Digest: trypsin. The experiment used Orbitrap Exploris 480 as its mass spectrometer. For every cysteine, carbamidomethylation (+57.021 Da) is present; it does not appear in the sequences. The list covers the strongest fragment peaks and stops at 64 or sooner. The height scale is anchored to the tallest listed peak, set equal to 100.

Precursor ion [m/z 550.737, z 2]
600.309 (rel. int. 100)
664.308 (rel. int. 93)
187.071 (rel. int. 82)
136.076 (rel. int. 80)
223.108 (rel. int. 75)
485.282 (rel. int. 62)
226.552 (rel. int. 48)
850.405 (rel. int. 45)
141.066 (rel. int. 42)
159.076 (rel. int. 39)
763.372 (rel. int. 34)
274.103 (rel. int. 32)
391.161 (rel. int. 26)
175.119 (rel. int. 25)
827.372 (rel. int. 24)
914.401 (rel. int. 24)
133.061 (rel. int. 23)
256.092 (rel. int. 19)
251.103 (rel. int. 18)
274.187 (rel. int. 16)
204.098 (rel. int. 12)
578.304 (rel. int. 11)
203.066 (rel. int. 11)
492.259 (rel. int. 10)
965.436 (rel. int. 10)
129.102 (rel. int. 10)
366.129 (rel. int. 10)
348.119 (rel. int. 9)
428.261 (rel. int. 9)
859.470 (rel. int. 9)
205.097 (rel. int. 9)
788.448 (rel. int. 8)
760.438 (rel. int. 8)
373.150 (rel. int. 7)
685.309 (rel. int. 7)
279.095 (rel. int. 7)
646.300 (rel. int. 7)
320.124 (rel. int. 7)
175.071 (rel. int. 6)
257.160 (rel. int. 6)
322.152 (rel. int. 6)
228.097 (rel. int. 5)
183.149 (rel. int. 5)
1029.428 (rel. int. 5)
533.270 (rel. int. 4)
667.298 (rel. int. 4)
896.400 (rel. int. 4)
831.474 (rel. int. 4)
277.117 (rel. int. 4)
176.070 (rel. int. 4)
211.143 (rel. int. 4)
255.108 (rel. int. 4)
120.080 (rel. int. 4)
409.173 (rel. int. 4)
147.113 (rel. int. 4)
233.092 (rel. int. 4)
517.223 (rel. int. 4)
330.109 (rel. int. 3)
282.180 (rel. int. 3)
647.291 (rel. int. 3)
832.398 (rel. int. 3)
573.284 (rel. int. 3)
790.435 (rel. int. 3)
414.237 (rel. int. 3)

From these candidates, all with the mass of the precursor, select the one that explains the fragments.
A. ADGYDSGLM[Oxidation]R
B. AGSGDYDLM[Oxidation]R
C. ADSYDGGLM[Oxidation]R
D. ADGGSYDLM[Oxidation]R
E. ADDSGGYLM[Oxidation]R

Best fit: C

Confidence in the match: 0.99
Explained peaks: y1 at 175.119 | y2 at 322.152 | y4 at 492.259 | y6 at 664.308 | y7 at 827.372 | y8 at 914.401 | y9 at 1029.428 | b2 at 187.071 | b3 at 274.103 | y4-CH4SO at 428.261 | y5-CH4SO at 485.282 | y6-CH4SO at 600.309 | y6-H2O at 646.300 | y7-CH4SO at 763.372 | y8-CH4SO at 850.405 | y8-H2O at 896.400 | y9-CH4SO at 965.436 | b3-H2O at 256.092 | a2 at 159.076 | internal DSY-H2O at 348.119 | internal DSY at 366.129 | immonium Y at 136.076